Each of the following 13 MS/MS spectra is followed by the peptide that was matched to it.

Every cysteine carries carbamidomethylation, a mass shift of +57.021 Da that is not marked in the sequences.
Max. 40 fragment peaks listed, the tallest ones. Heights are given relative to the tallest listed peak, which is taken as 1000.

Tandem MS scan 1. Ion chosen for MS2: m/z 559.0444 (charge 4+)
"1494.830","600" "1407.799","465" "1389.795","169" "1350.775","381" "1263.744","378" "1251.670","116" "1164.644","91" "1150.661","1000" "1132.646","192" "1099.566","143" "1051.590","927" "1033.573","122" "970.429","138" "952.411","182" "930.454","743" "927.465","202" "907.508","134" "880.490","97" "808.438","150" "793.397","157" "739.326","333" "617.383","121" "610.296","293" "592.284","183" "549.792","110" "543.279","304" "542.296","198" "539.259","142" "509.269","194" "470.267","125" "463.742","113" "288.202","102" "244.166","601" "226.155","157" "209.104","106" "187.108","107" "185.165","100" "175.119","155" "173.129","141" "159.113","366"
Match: SVAHGSAESGSLVAERPKPEPK (near certain, 99%)
PTMs: none
Theoretical neutral mass: 2232.1499 Da
Intensity explained: 64%
Observed mass: 2232.148 Da
Identified fragments: 159.11 a2, 187.11 b2, 209.10 internal-AH, 226.16 y2-H2O, 244.17 y2, 470.27 y4, 539.26 b6, 592.28 b7-H2O, 610.30 b7, 952.41 b11-H2O, 970.43 b11, 1033.57 y9-H2O, 1051.59 y9, 1132.65 y10-H2O, 1150.66 y10, 1263.74 y11, 1350.78 y12, 1389.80 y13-H2O, 1407.80 y13, 1494.83 y14

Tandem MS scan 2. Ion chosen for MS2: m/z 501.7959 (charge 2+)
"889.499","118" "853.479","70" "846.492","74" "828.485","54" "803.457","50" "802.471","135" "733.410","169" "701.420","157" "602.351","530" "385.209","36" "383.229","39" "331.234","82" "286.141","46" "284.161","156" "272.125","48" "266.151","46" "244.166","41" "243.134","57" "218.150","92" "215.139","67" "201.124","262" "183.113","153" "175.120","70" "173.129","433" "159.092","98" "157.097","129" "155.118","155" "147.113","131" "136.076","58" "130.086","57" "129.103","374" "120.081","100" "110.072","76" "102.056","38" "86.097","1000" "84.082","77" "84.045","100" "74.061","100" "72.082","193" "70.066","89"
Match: LSTVVGDLAK (very likely, 90%)
PTMs: none
Theoretical neutral mass: 1001.5757 Da
Intensity explained: 75%
Observed mass: 1001.577 Da
Identified fragments: 72.08 V immonium, 74.06 T immonium, 84.08 K-NH3 immonium, 86.10 L/I immonium, 129.10 y1-H2O, 130.09 y1-NH3, 147.11 y1, 157.10 internal-VG, 173.13 a2, 183.11 b2-H2O, 201.12 b2, 218.15 y2, 272.13 internal-VGD, 284.16 b3-H2O, 286.14 internal-GDL, 331.23 y3, 383.23 b4-H2O, 385.21 internal-VGDL, 602.35 y6, 701.42 y7, 802.47 y8, 889.50 y9

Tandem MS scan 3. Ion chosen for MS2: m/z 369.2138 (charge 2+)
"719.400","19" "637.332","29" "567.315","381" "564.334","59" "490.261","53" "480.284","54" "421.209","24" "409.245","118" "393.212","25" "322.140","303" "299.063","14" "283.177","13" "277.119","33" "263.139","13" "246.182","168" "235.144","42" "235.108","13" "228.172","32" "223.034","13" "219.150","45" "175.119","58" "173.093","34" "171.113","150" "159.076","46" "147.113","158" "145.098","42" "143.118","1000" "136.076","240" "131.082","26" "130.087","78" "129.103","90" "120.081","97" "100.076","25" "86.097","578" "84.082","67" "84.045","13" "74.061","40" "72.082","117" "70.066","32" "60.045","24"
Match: GLSAYVK (near certain, 98%)
PTMs: none
Theoretical neutral mass: 736.4119 Da
Intensity explained: 85%
Observed mass: 736.413 Da
Identified fragments: 60.05 S immonium, 72.08 V immonium, 84.08 K-NH3 immonium, 86.10 L/I immonium, 129.10 y1-H2O, 130.09 y1-NH3, 131.08 internal-SA-CO, 136.08 Y immonium, 143.12 a2, 147.11 y1, 159.08 internal-SA, 171.11 b2, 228.17 y2-H2O, 235.11 internal-AY, 235.14 internal-YV-CO, 246.18 y2, 263.14 internal-YV, 322.14 internal-SAY, 409.25 y3, 421.21 internal-SAYV, 480.28 y4, 567.32 y5

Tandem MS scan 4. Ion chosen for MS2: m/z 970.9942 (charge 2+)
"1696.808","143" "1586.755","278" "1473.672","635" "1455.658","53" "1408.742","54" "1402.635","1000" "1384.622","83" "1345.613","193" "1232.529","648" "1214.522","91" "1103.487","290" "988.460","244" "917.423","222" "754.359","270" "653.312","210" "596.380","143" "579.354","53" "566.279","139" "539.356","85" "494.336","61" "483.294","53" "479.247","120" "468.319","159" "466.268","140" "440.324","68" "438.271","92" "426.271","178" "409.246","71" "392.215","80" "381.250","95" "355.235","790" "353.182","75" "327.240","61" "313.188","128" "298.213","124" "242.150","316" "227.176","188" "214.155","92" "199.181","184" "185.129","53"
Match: LLQLAGIEDAYTSSSGSTK (near certain, 99%)
PTMs: none
Theoretical neutral mass: 1939.9739 Da
Intensity explained: 90%
Observed mass: 1939.974 Da
Identified fragments: 185.13 internal-LA, 199.18 a2, 214.16 internal-LQ-CO, 227.18 b2, 242.15 internal-LQ, 313.19 internal-QLA, 327.24 a3, 355.24 b3, 392.22 y4, 426.27 internal-LQLA, 440.32 a4, 468.32 b4, 479.25 y5, 539.36 b5, 566.28 y6, 579.35 b6-NH3, 596.38 b6, 653.31 y7, 754.36 y8, 917.42 y9, 988.46 y10, 1103.49 y11, 1214.52 y12-H2O, 1232.53 y12, 1345.61 y13, 1384.62 y14-H2O, 1402.64 y14, 1455.66 y15-H2O, 1473.67 y15, 1586.76 y16, 1696.81 y17-H2O

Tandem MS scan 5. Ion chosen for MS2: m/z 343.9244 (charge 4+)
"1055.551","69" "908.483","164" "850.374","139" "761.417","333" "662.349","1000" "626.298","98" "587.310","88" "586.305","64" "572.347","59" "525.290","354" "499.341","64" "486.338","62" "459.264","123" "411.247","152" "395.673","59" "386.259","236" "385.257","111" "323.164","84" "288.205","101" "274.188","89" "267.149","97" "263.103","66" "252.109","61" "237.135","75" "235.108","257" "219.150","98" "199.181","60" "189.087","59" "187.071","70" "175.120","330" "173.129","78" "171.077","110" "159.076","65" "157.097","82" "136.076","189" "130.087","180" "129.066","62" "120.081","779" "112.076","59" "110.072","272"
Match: TTDFFVHNHVR (near certain, 99%)
PTMs: none
Theoretical neutral mass: 1371.6684 Da
Intensity explained: 63%
Observed mass: 1371.668 Da
Identified fragments: 110.07 H immonium, 120.08 F immonium, 175.12 y1, 235.11 internal-DF-CO, 237.14 internal-VH, 252.11 internal-HN, 263.10 internal-DF, 274.19 y2, 323.16 y5-NH3^2, 411.25 y3, 525.29 y4, 662.35 y5, 761.42 y6, 908.48 y7, 1055.55 y8

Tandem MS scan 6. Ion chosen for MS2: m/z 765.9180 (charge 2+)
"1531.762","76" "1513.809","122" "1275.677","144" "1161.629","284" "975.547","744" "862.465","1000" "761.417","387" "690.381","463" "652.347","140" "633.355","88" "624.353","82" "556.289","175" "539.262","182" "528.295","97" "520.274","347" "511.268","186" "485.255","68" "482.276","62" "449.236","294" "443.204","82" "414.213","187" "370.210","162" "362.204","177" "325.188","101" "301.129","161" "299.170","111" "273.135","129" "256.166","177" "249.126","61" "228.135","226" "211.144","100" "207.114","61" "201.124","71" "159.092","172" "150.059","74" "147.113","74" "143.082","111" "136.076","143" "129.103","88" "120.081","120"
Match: AALNWLTAGIASSQK (near certain, 99%)
PTMs: none
Theoretical neutral mass: 1529.8202 Da
Intensity explained: 82%
Observed mass: 1529.821 Da
Identified fragments: 129.10 y1-H2O, 143.08 b2, 147.11 y1, 159.09 W immonium, 228.14 internal-LN, 256.17 b3, 273.14 internal-NW-CO, 299.17 internal-ALN, 301.13 internal-NW, 362.20 y3, 370.21 b4, 414.21 internal-LNW, 449.24 y4, 485.26 internal-ALNW, 520.27 y5, 528.30 a5, 539.26 b5-NH3, 556.29 b5, 633.36 y6, 652.35 b6-NH3, 690.38 y7, 761.42 y8, 862.47 y9, 975.55 y10, 1161.63 y11, 1275.68 y12

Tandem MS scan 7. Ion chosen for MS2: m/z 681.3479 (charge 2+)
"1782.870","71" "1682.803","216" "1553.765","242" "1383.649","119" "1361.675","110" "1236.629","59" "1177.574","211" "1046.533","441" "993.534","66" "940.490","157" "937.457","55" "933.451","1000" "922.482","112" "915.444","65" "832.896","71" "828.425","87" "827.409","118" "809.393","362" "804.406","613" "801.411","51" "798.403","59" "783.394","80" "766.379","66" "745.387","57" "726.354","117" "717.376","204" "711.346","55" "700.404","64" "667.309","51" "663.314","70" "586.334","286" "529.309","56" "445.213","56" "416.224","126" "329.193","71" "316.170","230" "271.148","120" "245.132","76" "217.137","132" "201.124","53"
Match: LAMLESMGLSGPR (near certain, 99%)
PTMs: none
Theoretical neutral mass: 1360.6843 Da
Intensity explained: 58%
Observed mass: 1360.681 Da
Identified fragments: 201.12 internal-LS, 217.14 internal-ML-CO, 245.13 internal-ML, 316.17 b3, 329.19 y3, 416.22 y4, 445.21 internal-AMLE, 529.31 y5, 586.33 y6, 717.38 y7, 804.41 y8, 915.44 y9-H2O, 933.45 y9, 1046.53 y10, 1177.57 y11

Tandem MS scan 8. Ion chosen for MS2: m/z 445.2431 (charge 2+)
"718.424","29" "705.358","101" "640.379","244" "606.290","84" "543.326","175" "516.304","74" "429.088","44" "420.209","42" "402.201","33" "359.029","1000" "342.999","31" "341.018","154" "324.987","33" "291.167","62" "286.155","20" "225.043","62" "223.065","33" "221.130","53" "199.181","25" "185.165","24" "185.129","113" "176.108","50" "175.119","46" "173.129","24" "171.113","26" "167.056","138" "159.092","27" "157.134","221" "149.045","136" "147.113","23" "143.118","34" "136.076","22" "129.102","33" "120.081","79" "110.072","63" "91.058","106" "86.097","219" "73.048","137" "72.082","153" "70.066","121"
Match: ALVWEGSK (near certain, 99%)
PTMs: none
Theoretical neutral mass: 888.4705 Da
Intensity explained: 27%
Observed mass: 888.472 Da
Identified fragments: 72.08 V immonium, 86.10 L/I immonium, 129.10 y1-H2O, 147.11 y1, 157.13 a2, 159.09 W immonium, 185.13 b2, 291.17 y3, 402.20 y4-H2O, 420.21 y4, 606.29 y5, 705.36 y6

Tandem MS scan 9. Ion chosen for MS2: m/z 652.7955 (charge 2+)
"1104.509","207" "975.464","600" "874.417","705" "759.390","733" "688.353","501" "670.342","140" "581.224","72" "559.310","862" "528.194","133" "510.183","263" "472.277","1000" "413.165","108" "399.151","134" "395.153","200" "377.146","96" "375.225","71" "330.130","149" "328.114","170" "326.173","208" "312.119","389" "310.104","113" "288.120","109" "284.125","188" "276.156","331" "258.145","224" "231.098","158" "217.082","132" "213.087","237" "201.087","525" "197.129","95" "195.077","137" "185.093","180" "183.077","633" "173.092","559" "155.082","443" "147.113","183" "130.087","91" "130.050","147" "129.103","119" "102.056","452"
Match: EAETDAESPVEK (near certain, 99%)
PTMs: none
Theoretical neutral mass: 1303.5780 Da
Intensity explained: 83%
Observed mass: 1303.576 Da
Identified fragments: 102.06 a1, 129.10 y1-H2O, 130.09 y1-NH3, 147.11 y1, 173.09 a2, 183.08 b2-H2O, 185.09 internal-SP, 197.13 internal-PV, 201.09 b2, 213.09 internal-ET-H2O, 217.08 internal-TD, 231.10 internal-ET, 258.15 y2-H2O, 276.16 y2, 288.12 internal-TDA, 312.12 b3-H2O, 326.17 internal-PVE, 330.13 b3, 375.23 y3, 413.17 b4-H2O, 472.28 y4, 528.19 b5-H2O, 559.31 y5, 670.34 y6-H2O, 688.35 y6, 759.39 y7, 874.42 y8, 975.46 y9, 1104.51 y10

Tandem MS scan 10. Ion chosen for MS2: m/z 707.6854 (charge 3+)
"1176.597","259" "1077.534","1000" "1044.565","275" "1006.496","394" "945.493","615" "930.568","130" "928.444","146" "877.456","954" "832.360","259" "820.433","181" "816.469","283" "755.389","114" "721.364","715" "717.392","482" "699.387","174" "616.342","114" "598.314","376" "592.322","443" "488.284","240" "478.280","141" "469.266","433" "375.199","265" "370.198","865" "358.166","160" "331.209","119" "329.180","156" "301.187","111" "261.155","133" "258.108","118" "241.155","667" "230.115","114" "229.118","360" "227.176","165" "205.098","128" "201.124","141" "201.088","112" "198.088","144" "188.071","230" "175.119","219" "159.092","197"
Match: GTGLMSGNNLVAEGVENFGVR (near certain, 99%)
PTMs: none
Theoretical neutral mass: 2120.0321 Da
Intensity explained: 49%
Observed mass: 2120.034 Da
Identified fragments: 175.12 y1, 198.09 b3-H2O, 201.09 internal-AE, 201.12 internal-VE-CO, 205.10 internal-FG, 229.12 internal-VE, 258.11 internal-AEG, 301.19 a4, 329.18 b4, 331.21 y3, 478.28 y4, 592.32 y5, 721.36 y6, 820.43 y7, 832.36 b9, 877.46 y8, 1006.50 y9, 1077.53 y10, 1176.60 y11

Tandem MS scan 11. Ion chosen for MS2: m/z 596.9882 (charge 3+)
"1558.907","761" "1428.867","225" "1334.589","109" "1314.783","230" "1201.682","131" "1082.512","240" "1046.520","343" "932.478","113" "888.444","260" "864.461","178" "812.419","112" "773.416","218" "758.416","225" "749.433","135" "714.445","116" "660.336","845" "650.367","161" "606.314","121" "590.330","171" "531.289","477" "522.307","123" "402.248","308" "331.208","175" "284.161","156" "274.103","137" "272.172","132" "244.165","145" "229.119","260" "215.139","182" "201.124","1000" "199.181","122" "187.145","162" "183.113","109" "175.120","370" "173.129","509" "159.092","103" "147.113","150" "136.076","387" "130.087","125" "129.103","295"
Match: TVTIQSISADIEEAGVR (near certain, 99%)
PTMs: none
Theoretical neutral mass: 1787.9265 Da
Intensity explained: 54%
Observed mass: 1787.943 Da
Identified fragments: 173.13 a2, 175.12 y1, 183.11 b2-H2O, 187.15 internal-TI-CO, 201.12 b2, 215.14 internal-TI, 229.12 internal-DI, 274.10 internal-SAD, 284.16 b3-H2O, 331.21 y3, 402.25 y4, 531.29 y5, 660.34 y6, 773.42 y7, 888.44 y8, 1046.52 y10

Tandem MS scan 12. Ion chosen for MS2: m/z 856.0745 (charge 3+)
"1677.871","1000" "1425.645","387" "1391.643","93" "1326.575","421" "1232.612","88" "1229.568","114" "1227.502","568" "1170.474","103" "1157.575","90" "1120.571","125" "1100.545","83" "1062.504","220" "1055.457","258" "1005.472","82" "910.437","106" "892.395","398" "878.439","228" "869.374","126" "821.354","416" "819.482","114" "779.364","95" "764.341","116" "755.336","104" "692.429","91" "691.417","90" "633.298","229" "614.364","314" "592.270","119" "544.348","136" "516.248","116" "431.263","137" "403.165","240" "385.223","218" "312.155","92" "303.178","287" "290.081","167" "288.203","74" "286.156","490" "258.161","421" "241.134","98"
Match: DADQEVIQHGGALGLGIAGMGTGDQR (very likely, 90%)
PTMs: none
Theoretical neutral mass: 2565.2242 Da
Intensity explained: 29%
Observed mass: 2565.202 Da
Identified fragments: 286.16 y2-NH3, 303.18 y2, 633.30 y6, 764.34 y7, 821.35 y8, 892.40 y9, 1005.47 y10, 1062.50 y11, 1157.58 y12-H2O, 1232.61 y13, 1391.64 b14

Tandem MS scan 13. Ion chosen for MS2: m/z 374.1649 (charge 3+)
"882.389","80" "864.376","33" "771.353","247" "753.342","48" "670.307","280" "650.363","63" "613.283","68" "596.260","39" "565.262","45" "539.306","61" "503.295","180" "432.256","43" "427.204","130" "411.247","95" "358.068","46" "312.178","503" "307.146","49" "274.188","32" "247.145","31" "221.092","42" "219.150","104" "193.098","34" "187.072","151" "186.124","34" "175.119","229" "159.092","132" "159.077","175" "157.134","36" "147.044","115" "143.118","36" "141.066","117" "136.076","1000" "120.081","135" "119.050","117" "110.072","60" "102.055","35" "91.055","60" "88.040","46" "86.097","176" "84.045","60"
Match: YGETGWDHR (near certain, 99%)
PTMs: none
Theoretical neutral mass: 1119.4734 Da
Intensity explained: 71%
Observed mass: 1119.473 Da
Identified fragments: 84.05 E-H2O immonium, 88.04 D immonium, 102.06 E immonium, 110.07 H immonium, 136.08 Y immonium, 141.07 internal-TG-H2O, 159.08 internal-TG, 159.09 W immonium, 175.12 y1, 187.07 internal-GE, 193.10 a2, 221.09 b2, 307.15 y4^2, 312.18 y2, 427.20 y3, 596.26 y4-NH3, 613.28 y4, 670.31 y5, 753.34 y6-H2O, 771.35 y6, 882.39 y7-H2O

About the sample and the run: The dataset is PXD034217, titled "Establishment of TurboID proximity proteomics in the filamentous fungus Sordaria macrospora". The analysed material came from Sordaria macrospora. Proteins were subjected to digestion with trypsin. Note that the instrument was Q Exactive HF. Fragment m/z values are singly charged equivalents where a charge could be assigned, and as recorded otherwise.